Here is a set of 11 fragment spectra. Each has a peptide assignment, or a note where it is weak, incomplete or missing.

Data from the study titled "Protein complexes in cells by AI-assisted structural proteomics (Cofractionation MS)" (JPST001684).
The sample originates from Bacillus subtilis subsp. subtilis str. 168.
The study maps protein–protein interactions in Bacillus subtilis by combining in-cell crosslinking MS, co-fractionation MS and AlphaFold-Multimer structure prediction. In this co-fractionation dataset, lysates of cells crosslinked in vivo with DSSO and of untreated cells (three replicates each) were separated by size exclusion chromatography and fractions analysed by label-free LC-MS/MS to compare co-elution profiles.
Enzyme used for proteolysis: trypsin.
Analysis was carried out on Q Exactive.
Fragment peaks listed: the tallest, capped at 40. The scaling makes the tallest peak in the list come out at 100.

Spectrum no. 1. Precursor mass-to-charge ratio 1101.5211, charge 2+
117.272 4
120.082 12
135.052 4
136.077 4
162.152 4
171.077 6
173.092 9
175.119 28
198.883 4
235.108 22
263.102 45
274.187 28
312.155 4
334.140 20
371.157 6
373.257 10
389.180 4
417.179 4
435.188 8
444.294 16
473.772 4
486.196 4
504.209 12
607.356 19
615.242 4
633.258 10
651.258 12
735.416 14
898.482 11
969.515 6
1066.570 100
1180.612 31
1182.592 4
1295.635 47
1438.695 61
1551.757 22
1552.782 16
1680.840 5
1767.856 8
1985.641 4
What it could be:
1) DFATSELE(me)DNPAYQYAVVR	90%
Modifications: methylation on E8 | Mass error: -0.0 ppm | Bond coverage: 17 of 18 | Stretches of unproven order: D1-F2
Peaks accounted for: 1066.57 (y9), 1438.70 (y12), 1295.64 (y11), 263.10 (b2), 1180.61 (y10), 274.19 (y2), 175.12 (y1), 235.11 (a2), 334.14 (b3), 607.36 (y5), 444.29 (y4), 735.42 (y6), 120.08 (imm. F), 504.21 (b5-H2O), 651.26 (b6), 898.48 (y7), 373.26 (y3), 633.26 (b6-H2O), 173.09 (AT internal), 435.19 (b4), 1767.86 (y15), 969.52 (y8), 1680.84 (y14), 417.18 (b4-H2O), 136.08 (imm. Y)

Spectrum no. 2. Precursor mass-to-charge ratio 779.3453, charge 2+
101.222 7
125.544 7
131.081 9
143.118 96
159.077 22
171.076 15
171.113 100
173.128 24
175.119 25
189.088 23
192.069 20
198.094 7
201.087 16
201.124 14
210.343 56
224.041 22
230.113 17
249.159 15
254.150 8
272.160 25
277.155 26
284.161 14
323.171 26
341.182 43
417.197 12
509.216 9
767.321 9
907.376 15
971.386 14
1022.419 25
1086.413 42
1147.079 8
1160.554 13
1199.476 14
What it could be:
1) AVTSIDGM(ox)TSDW(diox)AR	80%
Peaks accounted for: 171.11 (b2), 143.12 (a2), 341.18 (b4-H2O), 1086.41 (y9), 272.16 (b3), 1022.42 (y9-CH4SO), 175.12 (y1), 173.13 (VT-CO internal), 189.09 (TS internal), 171.08 (TS-H2O internal), 201.12 (VT internal), 971.39 (y8), 417.20 (TSID internal), 767.32 (y6), 254.15 (b3-H2O)

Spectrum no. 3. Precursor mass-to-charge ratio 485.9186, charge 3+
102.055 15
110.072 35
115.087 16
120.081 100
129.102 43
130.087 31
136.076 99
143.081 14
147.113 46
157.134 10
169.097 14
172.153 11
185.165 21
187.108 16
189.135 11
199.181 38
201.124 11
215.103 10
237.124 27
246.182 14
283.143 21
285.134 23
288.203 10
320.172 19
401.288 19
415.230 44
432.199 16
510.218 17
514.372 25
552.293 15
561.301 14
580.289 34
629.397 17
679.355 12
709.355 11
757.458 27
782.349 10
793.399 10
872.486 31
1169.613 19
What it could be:
1) RYPYVNFTPER(me)	60%
2) RYPYVNFTPE(me)R	30%
These differ only in where the modification sits.
Peaks accounted for, taking the likeliest candidate: 120.08 (imm. F), 136.08 (imm. Y), 415.23 (y3), 580.29 (b4), 320.17 (b2), 102.06 (imm. E), 552.29 (a4), 679.36 (b5), 189.14 (y1), 793.40 (b6)

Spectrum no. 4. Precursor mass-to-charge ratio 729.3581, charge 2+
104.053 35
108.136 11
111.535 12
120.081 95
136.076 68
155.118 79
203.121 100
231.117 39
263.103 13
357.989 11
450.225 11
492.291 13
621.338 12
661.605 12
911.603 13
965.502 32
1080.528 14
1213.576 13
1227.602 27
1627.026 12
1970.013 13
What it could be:
1) VMFDGSSIEGFVR(me)	30%
2) VMFDGSSIE(me)GFVR	5%
These differ only in where the modification sits.
Peaks accounted for, taking the likeliest candidate: 203.12 (a2), 120.08 (imm. F), 231.12 (b2), 104.05 (imm. M), 965.50 (y9), 1227.60 (y11), 1080.53 (y10), 492.29 (y4), 263.10 (FD internal), 621.34 (y5)

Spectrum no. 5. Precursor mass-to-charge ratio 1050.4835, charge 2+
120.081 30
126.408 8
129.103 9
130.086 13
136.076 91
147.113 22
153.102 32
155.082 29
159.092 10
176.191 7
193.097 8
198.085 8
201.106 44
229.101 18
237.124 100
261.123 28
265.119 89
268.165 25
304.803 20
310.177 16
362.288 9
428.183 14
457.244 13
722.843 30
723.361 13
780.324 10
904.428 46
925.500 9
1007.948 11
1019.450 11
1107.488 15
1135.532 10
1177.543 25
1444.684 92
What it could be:
1) TYYPMPGLASN(deam)NWFFYK	80%
2) TYYPMPGLASNN(deam)WFFYK	15%
These differ only in where the modification sits.
Peaks accounted for, taking the likeliest candidate: 237.12 (a2), 1444.68 (y12), 136.08 (imm. Y), 265.12 (b2), 904.43 (y6), 201.11 (PM-CO internal), 120.08 (imm. F), 722.84 (y12(2+)), 155.08 (PG internal), 261.12 (YP internal), 1177.54 (y9), 268.17 (PGL internal), 147.11 (y1), 229.10 (PM internal), 310.18 (y2), 428.18 (b3), 457.24 (y3), 130.09 (y1-NH3), 1019.45 (y7), 159.09 (imm. W), 129.10 (y1-H2O)

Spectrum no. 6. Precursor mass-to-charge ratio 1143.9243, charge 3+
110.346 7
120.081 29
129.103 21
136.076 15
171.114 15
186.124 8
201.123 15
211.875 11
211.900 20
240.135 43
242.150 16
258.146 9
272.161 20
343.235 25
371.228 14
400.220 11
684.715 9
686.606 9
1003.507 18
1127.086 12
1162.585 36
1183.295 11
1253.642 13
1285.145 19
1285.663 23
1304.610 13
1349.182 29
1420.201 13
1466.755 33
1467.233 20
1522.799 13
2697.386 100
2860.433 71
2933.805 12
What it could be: no reliable match

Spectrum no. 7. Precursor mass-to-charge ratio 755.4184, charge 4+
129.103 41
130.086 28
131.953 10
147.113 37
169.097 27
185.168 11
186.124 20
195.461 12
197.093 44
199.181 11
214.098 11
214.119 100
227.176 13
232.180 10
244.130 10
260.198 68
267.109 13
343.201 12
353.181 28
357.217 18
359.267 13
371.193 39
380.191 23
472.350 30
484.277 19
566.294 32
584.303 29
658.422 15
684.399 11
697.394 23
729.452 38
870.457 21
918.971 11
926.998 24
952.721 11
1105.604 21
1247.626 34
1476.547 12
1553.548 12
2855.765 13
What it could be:
1) VNPSSVILSGVLLLEHLGW(diox)NEAADLVIK	35%
Peaks accounted for: 214.12 (b2), 260.20 (y2), 197.09 (b2-NH3), 129.10 (y1-H2O), 371.19 (PSSV internal), 729.45 (y7), 147.11 (y1), 1247.63 (y11), 566.29 (b6-H2O), 472.35 (y4), 584.30 (b6), 130.09 (y1-NH3), 927.00 (y16(2+)), 380.19 (b4-H2O), 697.39 (b7), 870.46 (y15(2+)), 186.12 (a2), 484.28 (PSSVI internal), 357.22 (LSGV internal), 658.42 (y6), 267.11 (EH internal), 359.27 (y3), 227.18 (IL internal), 199.18 (IL-CO internal), 244.13 (SGV internal)

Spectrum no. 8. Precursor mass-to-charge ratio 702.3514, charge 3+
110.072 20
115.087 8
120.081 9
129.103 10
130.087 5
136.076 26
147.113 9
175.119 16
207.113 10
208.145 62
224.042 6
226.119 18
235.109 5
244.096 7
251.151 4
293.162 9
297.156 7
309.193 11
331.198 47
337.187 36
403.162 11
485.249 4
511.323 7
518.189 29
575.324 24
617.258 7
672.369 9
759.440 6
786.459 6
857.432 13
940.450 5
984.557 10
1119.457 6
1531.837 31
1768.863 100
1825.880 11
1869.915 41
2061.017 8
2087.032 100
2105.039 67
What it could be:
1) TAGDC[+71.0371]LSDIGDPQAIPAM[+15.9949]IK with an M+2 precursor	55%
Peaks accounted for: 575.32 (y5), 129.10 (y1-H2O), 984.56 (y9), 147.11 (y1), 511.32 (y5-CH4SO), 759.44 (y7), 1119.46 (b11), 130.09 (y1-NH3)

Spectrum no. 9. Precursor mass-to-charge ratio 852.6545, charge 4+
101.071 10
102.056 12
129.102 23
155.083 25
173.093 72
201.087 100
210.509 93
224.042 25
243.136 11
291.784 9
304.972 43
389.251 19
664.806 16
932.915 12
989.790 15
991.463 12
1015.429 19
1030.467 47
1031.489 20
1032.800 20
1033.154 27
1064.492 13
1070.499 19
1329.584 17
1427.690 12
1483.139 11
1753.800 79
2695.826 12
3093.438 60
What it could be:
1) AEIEN(deam)NLEREEVVQGQTTAHQPQEGDDNKK	20%
2) AEIENN(deam)LEREEVVQGQTTAHQPQEGDDNKK	20%
3) AEIENNLEREEVVQ(deam)GQTTAHQPQEGDDNKK	5%
These differ only in where the modification sits.
Peaks accounted for, taking the likeliest candidate: 201.09 (b2), 1753.80 (y16), 173.09 (a2), 1030.47 (y9), 129.10 (y1-H2O), 1031.49 (y19-H2O(2+)), 1070.50 (b9), 389.25 (y3), 664.81 (b11(2+)), 932.92 (y17-NH3(2+)), 1427.69 (b12), 102.06 (imm. E), 243.14 (EI internal), 101.07 (imm. Q)

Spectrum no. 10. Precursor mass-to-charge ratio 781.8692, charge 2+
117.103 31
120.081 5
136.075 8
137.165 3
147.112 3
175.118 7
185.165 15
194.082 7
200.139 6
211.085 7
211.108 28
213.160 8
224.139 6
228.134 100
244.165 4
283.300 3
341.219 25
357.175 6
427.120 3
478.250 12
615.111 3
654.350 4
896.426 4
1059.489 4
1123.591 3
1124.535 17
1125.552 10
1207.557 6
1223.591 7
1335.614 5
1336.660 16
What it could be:
1) VQEFYNFMVE(me)SR	35%
Peaks accounted for: 228.13 (b2), 211.11 (b2-NH3), 136.08 (imm. Y), 175.12 (y1), 200.14 (a2), 357.18 (b3), 120.08 (imm. F), 1059.49 (y8), 896.43 (y7)

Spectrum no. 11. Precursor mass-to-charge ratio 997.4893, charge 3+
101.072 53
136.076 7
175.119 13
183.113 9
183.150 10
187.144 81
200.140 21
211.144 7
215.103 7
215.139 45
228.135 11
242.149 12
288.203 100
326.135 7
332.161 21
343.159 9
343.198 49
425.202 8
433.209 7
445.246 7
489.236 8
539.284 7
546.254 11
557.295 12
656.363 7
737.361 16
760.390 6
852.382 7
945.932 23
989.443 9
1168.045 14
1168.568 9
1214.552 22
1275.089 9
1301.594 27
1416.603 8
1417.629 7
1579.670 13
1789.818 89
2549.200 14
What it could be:
1) TLQVDVLW(diox)LTPIYDSPQHDNGYDIR	85%
Modifications: dioxidation on W8 | Mass error: +0.1 ppm | Bond coverage: 16 of 24 | Stretches of unproven order: T1-L2, L7-L9, P11-I12, P16-Q17, N20-D23
Peaks accounted for: 288.20 (y2), 1789.82 (y15), 187.14 (a2), 101.07 (imm. Q), 343.20 (b3), 215.14 (b2), 1301.59 (y11), 945.93 (y16(2+)), 1214.55 (y10), 332.16 (LW(diox) internal), 200.14 (QV-CO internal), 737.36 (y6), 1168.05 (y19(2+)), 2549.20 (y21), 175.12 (y1), 1579.67 (y13), 242.15 (LQ internal), 557.30 (b5), 228.14 (QV internal), 546.25 (DVLW(diox) internal), 183.15 (PI-CO internal), 343.16 (QVD internal), 989.44 (y8), 1275.09 (y21(2+)), 1416.60 (y12), 489.24 (PIYD internal), 656.36 (b6), 539.28 (b5-H2O), 433.21 (W(diox)LT internal), 211.14 (PI internal), 215.10 (VD internal), 445.25 (LW(diox)L internal), 136.08 (imm. Y), 852.38 (y7)